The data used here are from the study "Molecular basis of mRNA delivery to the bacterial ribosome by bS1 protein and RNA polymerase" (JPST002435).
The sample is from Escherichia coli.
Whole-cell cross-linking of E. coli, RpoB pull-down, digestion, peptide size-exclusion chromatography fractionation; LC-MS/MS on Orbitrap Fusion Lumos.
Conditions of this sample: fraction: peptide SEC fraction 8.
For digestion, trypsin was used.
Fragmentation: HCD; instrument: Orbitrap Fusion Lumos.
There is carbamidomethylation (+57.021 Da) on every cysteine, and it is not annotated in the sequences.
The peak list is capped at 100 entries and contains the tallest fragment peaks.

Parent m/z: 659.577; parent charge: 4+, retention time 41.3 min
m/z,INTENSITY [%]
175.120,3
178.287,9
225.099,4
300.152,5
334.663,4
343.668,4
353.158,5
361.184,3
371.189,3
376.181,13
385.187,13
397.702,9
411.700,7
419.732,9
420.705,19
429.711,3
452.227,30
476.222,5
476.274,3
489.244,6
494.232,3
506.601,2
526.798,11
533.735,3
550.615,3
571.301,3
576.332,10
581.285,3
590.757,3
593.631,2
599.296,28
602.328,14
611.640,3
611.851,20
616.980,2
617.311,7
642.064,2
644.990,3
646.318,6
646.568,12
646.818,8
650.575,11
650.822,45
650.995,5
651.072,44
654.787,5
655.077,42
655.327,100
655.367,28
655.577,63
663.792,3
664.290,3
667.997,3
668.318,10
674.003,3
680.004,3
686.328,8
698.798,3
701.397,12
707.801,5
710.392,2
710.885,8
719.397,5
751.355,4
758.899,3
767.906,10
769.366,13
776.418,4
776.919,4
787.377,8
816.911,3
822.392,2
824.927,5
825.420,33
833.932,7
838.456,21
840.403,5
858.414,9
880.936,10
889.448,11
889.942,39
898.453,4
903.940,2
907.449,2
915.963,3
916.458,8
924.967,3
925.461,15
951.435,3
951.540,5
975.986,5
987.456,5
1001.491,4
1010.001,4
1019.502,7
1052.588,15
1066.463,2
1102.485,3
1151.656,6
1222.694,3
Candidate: HSQVFSTAED[Dehydrated]NQSAVTIHVLQGER (moderate, 80%) / HSQVFSTAE[Dehydrated]DNQSAVTIHVLQGER (very weak, 5%) / HSQVFST[Dehydrated]AEDNQSAVTIHVLQGER (very weak, 5%)
Source protein: Chaperone protein DnaK (dnaK, P0A6Z0); Position in protein: 422-445; Organism: Escherichia coli; Neutral mass: 2634.279 Da
Identified fragments for the first candidate:
mz,ion
175.120,y(1)
361.184,y(3)
489.244,y(4)
602.328,y(5)
701.397,y(6)
838.456,y(7)
419.732,y(7)++
951.540,y(8)
476.274,y(8)++
1052.588,y(9)
526.798,y(9)++
1151.656,y(10)
576.332,y(10)++
1222.694,y(11)
611.851,y(11)++
655.367,y(12)++
719.397,y(13)++
776.418,y(14)++
824.927,y(15)++
889.448,y(16)++
924.967,y(17)++
616.980,y(17)+++
225.099,b(2)
353.158,b(3)
452.227,b(4)
599.296,b(5)
300.152,b(5)++
686.328,b(6)
343.668,b(6)++
787.377,b(7)
858.414,b(8)
429.711,b(8)++
987.456,b(9)
494.232,b(9)++
663.792,b(12)++
710.392,y(13)-H2O++
710.885,y(13)-NH3++
767.906,y(14)-NH3++
880.936,y(16)-NH3++
915.963,y(17)-H2O++
916.458,y(17)-NH3++
1010.001,y(19)-H2O++
581.285,b(5)-H2O
668.318,b(6)-H2O
334.663,b(6)-H2O++
769.366,b(7)-H2O
385.187,b(7)-H2O++
840.403,b(8)-H2O
420.705,b(8)-H2O++
1066.463,b(10)-H2O
533.735,b(10)-H2O++
590.757,b(11)-H2O++
654.787,b(12)-H2O++
698.798,b(13)-NH3++
571.301,a(5)
655.077,precursor-H2O++++
655.327,precursor-NH3++++
655.577,precursor-NH3++++ 13C
664.290,b(12)++ 13C
776.919,y(14)++ 13C